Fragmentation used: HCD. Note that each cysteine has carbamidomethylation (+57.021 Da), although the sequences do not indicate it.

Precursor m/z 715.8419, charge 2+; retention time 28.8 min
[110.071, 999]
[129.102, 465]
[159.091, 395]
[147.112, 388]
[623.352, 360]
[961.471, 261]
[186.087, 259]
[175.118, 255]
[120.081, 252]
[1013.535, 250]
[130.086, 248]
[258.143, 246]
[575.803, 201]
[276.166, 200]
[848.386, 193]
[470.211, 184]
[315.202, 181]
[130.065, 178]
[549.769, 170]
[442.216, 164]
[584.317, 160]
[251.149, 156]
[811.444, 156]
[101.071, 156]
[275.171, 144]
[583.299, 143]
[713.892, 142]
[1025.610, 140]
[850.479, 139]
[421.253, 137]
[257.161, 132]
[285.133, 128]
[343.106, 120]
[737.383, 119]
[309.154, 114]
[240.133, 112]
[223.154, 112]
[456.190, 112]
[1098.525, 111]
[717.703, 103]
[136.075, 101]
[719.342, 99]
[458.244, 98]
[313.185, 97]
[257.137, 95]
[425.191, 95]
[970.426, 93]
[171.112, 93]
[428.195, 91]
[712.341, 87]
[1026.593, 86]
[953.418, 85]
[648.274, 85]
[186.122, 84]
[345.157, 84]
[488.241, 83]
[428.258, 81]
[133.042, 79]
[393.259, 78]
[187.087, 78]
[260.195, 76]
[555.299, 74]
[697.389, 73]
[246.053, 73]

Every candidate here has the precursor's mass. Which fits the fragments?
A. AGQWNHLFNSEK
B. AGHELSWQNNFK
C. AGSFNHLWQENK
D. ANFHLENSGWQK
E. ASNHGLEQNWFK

Option: D; peptide: ANFHLENSGWQK. b and y ions that find a matching peak: 2 for A, 1 for B, 1 for C, 12 for D and 1 for E.

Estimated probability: 0.99
Assignments: 110.071 imm. H, 129.102 y1-H2O, 159.091 imm. W, 147.112 y1, 961.471 y8, 186.087 b2, 120.081 imm. F, 130.086 y1-NH3, 258.143 y2-NH3, 848.386 y7, 470.211 b4, 549.769 y9++, 442.216 a4, 251.149 int. HL, 101.071 imm. Q, 275.171 y2, 583.299 b5, 257.161 y2-H2O, 285.133 int. FH, 223.154 int. HL-CO, 1098.525 y9, 719.342 y6, 257.137 int. FH-CO, 970.426 b9, 712.341 b6, 953.418 b9-NH3, 555.299 a5